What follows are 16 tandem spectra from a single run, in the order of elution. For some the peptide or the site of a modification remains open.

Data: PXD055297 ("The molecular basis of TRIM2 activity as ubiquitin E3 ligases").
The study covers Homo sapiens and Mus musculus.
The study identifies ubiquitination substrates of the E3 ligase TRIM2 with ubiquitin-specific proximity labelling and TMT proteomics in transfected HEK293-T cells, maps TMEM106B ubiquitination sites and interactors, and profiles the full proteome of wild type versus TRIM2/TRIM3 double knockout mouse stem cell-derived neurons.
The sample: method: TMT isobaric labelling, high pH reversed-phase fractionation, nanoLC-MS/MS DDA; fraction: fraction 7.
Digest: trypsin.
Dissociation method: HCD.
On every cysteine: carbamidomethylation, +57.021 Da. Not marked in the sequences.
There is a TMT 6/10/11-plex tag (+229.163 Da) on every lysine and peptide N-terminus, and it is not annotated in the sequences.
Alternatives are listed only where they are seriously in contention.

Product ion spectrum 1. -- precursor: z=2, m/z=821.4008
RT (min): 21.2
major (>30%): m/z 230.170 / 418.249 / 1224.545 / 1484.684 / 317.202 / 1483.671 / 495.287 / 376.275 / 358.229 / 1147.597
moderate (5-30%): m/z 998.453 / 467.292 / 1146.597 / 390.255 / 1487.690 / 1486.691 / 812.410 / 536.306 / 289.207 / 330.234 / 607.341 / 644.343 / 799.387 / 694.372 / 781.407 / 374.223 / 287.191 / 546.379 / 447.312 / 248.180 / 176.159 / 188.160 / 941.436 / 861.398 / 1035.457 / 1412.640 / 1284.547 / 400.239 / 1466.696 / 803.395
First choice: STPEGCSSACK
Conf.: firm
Peak labels: whole tag = 230.170 | a1 = 289.207 | b1 = 317.202 | y1 = 376.275 | a2 = 390.255 | b2-H2O = 400.239 | b2 = 418.249 | y2 = 536.306 | y3 = 607.341 | b4 = 644.343 | y4 = 694.372 | y5 = 781.407 | b6 = 861.398 | y6 = 941.436 | y7 = 998.453 | b8 = 1035.457 | y9 = 1224.545

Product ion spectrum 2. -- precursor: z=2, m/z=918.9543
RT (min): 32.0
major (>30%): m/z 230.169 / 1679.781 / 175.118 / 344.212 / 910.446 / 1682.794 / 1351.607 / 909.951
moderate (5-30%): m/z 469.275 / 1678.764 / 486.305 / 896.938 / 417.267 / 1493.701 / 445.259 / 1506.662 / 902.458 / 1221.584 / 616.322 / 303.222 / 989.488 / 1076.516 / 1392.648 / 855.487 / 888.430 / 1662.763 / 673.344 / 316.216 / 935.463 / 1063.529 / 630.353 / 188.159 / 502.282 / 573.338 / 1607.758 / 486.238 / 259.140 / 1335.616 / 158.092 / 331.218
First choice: NTGNGTQSSMGSPLTR
Conf.: firm
Peak labels: y1-NH3 = 158.092 | y1 = 175.118 | whole tag = 230.169 | y2-NH3 = 259.140 | a1 = 316.216 | b1 = 344.212 | a2 = 417.267 | b2 = 445.259 | y4-NH3 = 469.275 | y4 = 486.305 | b3 = 502.282 | y5 = 573.338 | b4 = 616.322 | y6 = 630.353 | b5 = 673.344 | b7 = 902.458 | parent-H2O++ = 909.951 | parent-NH3++ = 910.446 | y9 = 935.463 | b8 = 989.488 | y10 = 1063.529 | b9 = 1076.516 | y12 = 1221.584 | y13 = 1335.616 | b12 = 1351.607 | y14 = 1392.648 | y15 = 1493.701 | b15 = 1662.763

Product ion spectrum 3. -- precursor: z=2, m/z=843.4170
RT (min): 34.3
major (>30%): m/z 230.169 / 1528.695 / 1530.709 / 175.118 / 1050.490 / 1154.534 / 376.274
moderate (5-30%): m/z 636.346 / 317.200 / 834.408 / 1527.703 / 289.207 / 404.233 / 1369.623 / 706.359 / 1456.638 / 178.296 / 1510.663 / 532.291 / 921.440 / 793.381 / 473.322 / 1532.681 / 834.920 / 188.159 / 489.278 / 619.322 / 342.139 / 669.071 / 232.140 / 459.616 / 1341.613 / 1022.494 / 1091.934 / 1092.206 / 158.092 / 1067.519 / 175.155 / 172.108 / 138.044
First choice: SSQSSSQQ[+0.9840]FSGIGR
Conf.: good
Other contenders: SSQSSSQ[+0.9840]QFSGIGR - speculative
The peaks do not settle the modification site.
Peak labels under the best match: y1-NH3 = 158.092 | y1 = 175.118 | whole tag = 230.169 | y2 = 232.140 | a1 = 289.207 | b1 = 317.200 | b2 = 404.233 | y5 = 489.278 | b3 = 532.291 | b4 = 619.322 | y6 = 636.346 | b5 = 706.359 | b6 = 793.381 | parent-H2O++ = 834.408 | parent-NH3++ = 834.920 | b7 = 921.440 | a8 = 1022.494 | b8 = 1050.490 | y10 = 1067.519 | y11 = 1154.534 | b11 = 1341.613 | y13 = 1369.623

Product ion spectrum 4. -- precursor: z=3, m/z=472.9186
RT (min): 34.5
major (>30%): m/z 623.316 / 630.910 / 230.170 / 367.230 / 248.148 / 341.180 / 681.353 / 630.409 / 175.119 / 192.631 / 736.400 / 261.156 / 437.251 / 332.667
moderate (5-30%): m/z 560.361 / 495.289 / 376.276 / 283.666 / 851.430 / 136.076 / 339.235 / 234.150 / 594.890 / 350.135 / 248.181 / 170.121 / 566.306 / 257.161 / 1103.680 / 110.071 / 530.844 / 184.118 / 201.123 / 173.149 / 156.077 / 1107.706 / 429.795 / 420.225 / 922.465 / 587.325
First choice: HQADIGEYVR
Conf.: firm
Peak labels: H immonium = 110.071 | Y immonium = 136.076 | y1 = 175.119 | b1++ = 184.118 | whole tag = 230.170 | b2++ = 248.148 | y2-NH3 = 257.161 | b3++ = 283.666 | b4-NH3++ = 332.667 | a1 = 339.235 | b4++ = 341.180 | int GEY = 350.135 | b1 = 367.230 | y3-NH3 = 420.225 | y3 = 437.251 | b2 = 495.289 | y5 = 623.316 | b4 = 681.353 | y6 = 736.400 | y7 = 851.430 | y8 = 922.465

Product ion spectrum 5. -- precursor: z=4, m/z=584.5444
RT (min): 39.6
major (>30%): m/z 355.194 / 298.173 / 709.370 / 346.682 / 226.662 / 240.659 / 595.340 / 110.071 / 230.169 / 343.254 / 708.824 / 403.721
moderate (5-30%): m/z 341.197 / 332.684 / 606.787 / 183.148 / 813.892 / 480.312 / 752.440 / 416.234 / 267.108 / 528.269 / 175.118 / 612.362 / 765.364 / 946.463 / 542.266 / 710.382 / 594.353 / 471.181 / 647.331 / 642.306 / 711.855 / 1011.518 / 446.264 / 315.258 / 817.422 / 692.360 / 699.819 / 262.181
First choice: LHDNPLTDENKEHEAD
Conf.: good
Peak labels: H immonium = 110.071 | whole tag = 230.169 | b2++ = 240.659 | int EH = 267.108 | b3++ = 298.173 | a1 = 315.258 | b1 = 343.254 | b4-NH3++ = 346.682 | b4++ = 355.194 | b5++ = 403.721 | y4 = 471.181 | b2 = 480.312 | b3 = 595.340 | b4-NH3 = 692.360 | y10-H2O++ = 699.819 | y10++ = 708.824 | y11++ = 765.364 | y12++ = 813.892

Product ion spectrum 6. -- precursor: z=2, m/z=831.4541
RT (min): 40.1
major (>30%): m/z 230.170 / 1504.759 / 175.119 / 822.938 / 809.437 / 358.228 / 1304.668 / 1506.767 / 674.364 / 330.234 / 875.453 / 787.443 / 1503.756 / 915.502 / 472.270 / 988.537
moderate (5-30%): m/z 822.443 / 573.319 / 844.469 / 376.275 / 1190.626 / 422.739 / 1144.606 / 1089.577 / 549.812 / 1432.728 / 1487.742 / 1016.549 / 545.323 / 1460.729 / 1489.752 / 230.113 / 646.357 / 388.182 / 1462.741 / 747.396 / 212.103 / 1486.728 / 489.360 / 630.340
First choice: QNTTLGATQLTER
Conf.: firm
Peak labels: y1 = 175.119 | int TQ-H2O = 212.103 | int TQ = 230.113 | whole tag = 230.170 | a1 = 330.234 | b1 = 358.228 | y3-NH3 = 388.182 | b2 = 472.270 | a3 = 545.323 | b3 = 573.319 | y5 = 646.357 | b4 = 674.364 | y6 = 747.396 | b5 = 787.443 | parent-H2O++ = 822.443 | parent-NH3++ = 822.938 | b6 = 844.469 | y8 = 875.453 | b7 = 915.502 | y9 = 988.537 | b8 = 1016.549 | y10 = 1089.577 | b9 = 1144.606 | y11 = 1190.626 | y12 = 1304.668

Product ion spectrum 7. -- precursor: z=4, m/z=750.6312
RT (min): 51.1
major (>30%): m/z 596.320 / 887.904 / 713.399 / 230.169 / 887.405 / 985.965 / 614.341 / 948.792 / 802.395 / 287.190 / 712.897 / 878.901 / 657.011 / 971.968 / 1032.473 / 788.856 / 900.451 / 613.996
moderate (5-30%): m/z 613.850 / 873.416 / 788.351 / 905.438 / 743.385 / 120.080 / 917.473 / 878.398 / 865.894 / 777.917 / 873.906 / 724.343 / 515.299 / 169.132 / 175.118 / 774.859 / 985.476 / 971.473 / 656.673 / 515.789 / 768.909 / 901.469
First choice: GPPDFSSDEEREPTPVLGSGASVGR[+14.0157]GR
Conf.: speculative
Peak labels: F immonium = 120.080 | y1 = 175.118 | whole tag = 230.169 | b1 = 287.190 | y11++ = 515.789 | b4 = 596.320 | y13++ = 613.850 | y19+++ = 656.673 | y15++ = 712.897 | b5 = 743.385 | y16-NH3++ = 768.909 | b12++ = 788.351 | b12++ 13C = 788.856 | b14-H2O++ = 878.398 | b14-NH3++ = 878.901 | b14++ = 887.405 | b14++ 13C = 887.904 | y10-NH3 = 900.451 | y10 = 917.473 | b16++ = 985.476 | b8 = 1032.473

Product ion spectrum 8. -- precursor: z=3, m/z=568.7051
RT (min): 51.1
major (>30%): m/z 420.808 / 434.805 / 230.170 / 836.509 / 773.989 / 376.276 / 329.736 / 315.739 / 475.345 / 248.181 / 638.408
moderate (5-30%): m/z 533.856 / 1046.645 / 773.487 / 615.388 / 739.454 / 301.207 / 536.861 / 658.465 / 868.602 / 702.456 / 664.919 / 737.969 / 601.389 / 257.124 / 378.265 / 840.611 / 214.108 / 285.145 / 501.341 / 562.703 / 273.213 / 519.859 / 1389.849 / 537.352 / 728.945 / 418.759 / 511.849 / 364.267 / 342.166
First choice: AKPLPTYVK
Conf.: firm
Peak labels: whole tag = 230.170 | a1 = 273.213 | b1 = 301.207 | b2++ = 329.736 | y1 = 376.276 | b3++ = 378.265 | y5++ = 418.759 | b4++ = 434.805 | y2 = 475.345 | b6++ = 533.856 | parent-H2O+++ = 562.703 | b7++ = 615.388 | y3 = 638.408 | b2 = 658.465 | b8++ = 664.919 | y8++ = 702.456 | y4 = 739.454 | y5 = 836.509 | a4 = 840.611 | b4 = 868.602 | y7 = 1046.645

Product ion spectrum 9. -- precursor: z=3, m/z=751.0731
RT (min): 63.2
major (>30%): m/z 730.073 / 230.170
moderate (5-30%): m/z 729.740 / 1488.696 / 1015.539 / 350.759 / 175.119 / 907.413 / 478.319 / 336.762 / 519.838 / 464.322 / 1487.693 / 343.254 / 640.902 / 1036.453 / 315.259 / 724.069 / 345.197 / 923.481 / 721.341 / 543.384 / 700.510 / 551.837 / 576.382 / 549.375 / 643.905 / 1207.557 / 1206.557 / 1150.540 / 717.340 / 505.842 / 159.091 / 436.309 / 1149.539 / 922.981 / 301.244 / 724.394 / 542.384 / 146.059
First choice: LKPGTM[+15.9949]IEW[+3.9949]GNNWAR
Conf.: tentative
Other contenders: LKPGTM[+15.9949]IEWGNNW[+3.9949]AR - speculative
The peaks do not settle the modification site.
Peak labels under the best match: W immonium = 159.091 | y1 = 175.119 | whole tag = 230.170 | a1 = 315.259 | b1 = 343.254 | b2++ = 350.759 | b5++ = 478.319 | b6++ = 551.837 | b2 = 700.510 | y6 = 717.340 | parent-CH4SO+++ = 729.740 | y7 = 907.413 | y8 = 1036.453 | y9 = 1149.539 | y9 13C = 1150.540 | y13-CH4SO = 1487.693 | y13-CH4SO 13C = 1488.696

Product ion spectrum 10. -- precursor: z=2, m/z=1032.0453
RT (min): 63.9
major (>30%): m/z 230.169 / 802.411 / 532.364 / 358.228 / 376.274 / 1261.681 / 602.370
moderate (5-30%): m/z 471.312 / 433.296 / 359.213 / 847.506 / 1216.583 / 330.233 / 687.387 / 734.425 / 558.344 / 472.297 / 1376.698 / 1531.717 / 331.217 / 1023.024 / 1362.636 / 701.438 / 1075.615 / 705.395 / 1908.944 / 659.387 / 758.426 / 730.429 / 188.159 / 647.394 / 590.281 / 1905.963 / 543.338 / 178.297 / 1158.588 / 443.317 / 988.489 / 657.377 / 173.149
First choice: QLSEN[+0.9840]GELDISDVGK
Conf.: firm
Peak labels: whole tag = 230.169 | a1 = 330.233 | b1 = 358.228 | y1 = 376.274 | y2 = 433.296 | a2 = 443.317 | b2 = 471.312 | y3 = 532.364 | b3 = 558.344 | y4 = 647.394 | a4 = 659.387 | b4 = 687.387 | y5 = 734.425 | b5 = 802.411 | y6 = 847.506 | y8 = 1075.615 | b9 = 1216.583 | y10 = 1261.681 | y11 = 1376.698 | b12 = 1531.717

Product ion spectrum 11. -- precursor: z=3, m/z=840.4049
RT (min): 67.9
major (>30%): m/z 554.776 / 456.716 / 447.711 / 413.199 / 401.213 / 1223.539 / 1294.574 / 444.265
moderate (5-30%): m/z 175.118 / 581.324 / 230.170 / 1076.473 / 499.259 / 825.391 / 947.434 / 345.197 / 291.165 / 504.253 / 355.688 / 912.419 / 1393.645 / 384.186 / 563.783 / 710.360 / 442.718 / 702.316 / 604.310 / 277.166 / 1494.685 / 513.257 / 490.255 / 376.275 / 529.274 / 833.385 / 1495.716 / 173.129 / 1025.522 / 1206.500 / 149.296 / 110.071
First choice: DVHEDSITVAFENNW[+3.9949]QPER
Conf.: good
Peak labels: H immonium = 110.071 | y1 = 175.118 | whole tag = 230.170 | b3++ = 291.165 | b1 = 345.197 | b4++ = 355.688 | y3-NH3 = 384.186 | y3 = 401.213 | b5++ = 413.199 | b2 = 444.265 | b6-H2O++ = 447.711 | b6++ = 456.716 | b7-H2O++ = 504.253 | b7++ = 513.257 | y4 = 529.274 | b8-H2O++ = 554.776 | b8++ = 563.783 | b3 = 581.324 | b9-H2O++ = 604.310 | y5-NH3 = 702.316 | b4 = 710.360 | b5 = 825.391 | y6 = 833.385 | b6 = 912.419 | y7 = 947.434 | y8 = 1076.473 | y9-NH3 = 1206.500 | y9 = 1223.539 | y10 = 1294.574 | y11 = 1393.645 | y12 = 1494.685

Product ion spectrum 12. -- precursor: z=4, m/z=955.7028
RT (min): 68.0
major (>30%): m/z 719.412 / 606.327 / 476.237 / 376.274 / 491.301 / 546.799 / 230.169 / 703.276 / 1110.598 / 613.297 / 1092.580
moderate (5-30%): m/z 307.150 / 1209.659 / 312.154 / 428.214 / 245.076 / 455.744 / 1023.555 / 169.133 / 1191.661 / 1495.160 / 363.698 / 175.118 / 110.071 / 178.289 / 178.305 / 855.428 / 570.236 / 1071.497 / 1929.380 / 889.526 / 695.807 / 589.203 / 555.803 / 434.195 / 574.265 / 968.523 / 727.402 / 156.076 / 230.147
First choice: MN[+0.9840]HLEYEDQYKDDNFGEGNDGGILDDK
Conf.: good
Peak labels: H immonium = 110.071 | whole tag = 230.169 | int ED = 245.076 | b3++ = 307.150 | b4++ = 363.698 | y1 = 376.274 | b5++ = 428.214 | b2 = 476.237 | y2 = 491.301 | b7++ = 574.265 | y3 = 606.327 | b3 = 613.297 | b9++ = 695.807 | y4 = 719.412 | b5 = 855.428 | y6 = 889.526

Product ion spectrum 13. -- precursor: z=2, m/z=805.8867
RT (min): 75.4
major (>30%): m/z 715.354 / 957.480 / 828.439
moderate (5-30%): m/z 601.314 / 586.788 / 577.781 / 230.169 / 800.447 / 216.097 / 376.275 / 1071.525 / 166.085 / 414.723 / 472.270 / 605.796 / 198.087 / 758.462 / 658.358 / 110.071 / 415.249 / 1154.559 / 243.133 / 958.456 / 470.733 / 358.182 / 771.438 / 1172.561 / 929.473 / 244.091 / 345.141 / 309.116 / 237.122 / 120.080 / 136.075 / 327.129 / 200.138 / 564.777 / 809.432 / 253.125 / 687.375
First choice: GGAGENLENTMAAF
Conf.: firm
Peak labels: F immonium = 120.080 | y1 = 166.085 | int NT-H2O = 198.087 | int NT = 216.097 | whole tag = 230.169 | y2 = 237.122 | int LE = 243.133 | int EN = 244.091 | int ENT-H2O = 327.129 | int ENT = 345.141 | b3 = 415.249 | b4 = 472.270 | b5 = 601.314 | b6 = 715.354 | a7 = 800.447 | b7 = 828.439 | b8 = 957.480 | b9 = 1071.525 | b10-H2O = 1154.559 | b10 = 1172.561

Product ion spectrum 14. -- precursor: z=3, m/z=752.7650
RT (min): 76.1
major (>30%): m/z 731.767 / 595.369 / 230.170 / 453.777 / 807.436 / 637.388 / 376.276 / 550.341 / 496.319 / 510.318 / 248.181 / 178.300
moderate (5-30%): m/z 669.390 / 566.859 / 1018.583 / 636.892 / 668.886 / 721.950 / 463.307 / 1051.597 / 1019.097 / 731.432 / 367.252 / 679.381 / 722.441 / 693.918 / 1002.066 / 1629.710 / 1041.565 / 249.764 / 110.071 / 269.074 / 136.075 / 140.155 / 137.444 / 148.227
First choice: KEW[+3.9949]LLGM[+15.9949]LGAESSK
Conf.: good
Peak labels: whole tag = 230.170 | y1 = 376.276 | b3++ = 453.777 | y2 = 463.307 | b4++ = 510.318 | y3 = 550.341 | b5++ = 566.859 | b6++ = 595.369 | b7++ = 668.886 | b7++ 13C = 669.390 | y4 = 679.381 | parent-CH4SO+++ = 731.432 | y6 = 807.436

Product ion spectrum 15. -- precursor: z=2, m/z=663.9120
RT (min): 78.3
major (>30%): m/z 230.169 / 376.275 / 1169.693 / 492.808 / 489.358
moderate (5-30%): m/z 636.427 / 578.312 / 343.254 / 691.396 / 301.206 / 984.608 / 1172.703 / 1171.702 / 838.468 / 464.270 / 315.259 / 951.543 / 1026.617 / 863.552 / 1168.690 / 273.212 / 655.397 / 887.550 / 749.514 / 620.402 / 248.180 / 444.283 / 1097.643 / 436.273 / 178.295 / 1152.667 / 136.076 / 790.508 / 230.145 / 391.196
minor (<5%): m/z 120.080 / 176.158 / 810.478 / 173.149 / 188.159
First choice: AYNIFLK
Conf.: firm
Peak labels: F immonium = 120.080 | Y immonium = 136.076 | whole tag = 230.169 | a1 = 273.212 | b1 = 301.206 | y1 = 376.275 | int YNI = 391.196 | a2 = 436.273 | b2 = 464.270 | y2 = 489.358 | b3 = 578.312 | y3 = 636.427 | parent-NH3++ = 655.397 | b4 = 691.396 | y4 = 749.514 | b5 = 838.468 | y5 = 863.552 | b6 = 951.543 | y6 = 1026.617

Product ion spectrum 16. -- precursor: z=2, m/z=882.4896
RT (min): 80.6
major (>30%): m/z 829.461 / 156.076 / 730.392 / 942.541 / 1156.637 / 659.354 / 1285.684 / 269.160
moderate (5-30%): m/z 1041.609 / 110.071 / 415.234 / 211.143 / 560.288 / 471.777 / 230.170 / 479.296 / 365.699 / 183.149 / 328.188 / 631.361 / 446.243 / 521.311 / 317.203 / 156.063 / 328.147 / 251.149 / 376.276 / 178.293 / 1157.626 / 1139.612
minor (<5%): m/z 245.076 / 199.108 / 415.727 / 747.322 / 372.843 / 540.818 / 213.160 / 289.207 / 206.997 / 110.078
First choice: SENVAVLVDEPLIH
Conf.: firm
Peak labels: H immonium = 110.071 | y1 = 156.076 | int PL-CO = 183.149 | int PL = 211.143 | int VL = 213.160 | whole tag = 230.170 | int DE = 245.076 | y2-H2O = 251.149 | y2 = 269.160 | a1 = 289.207 | b1 = 317.203 | int LVD = 328.188 | b2 = 446.243 | y4 = 479.296 | b3 = 560.288 | a4 = 631.361 | b4 = 659.354 | b5 = 730.392 | b6 = 829.461 | b7 = 942.541 | b8 = 1041.609 | b9-NH3 = 1139.612 | b9 = 1156.637 | b10 = 1285.684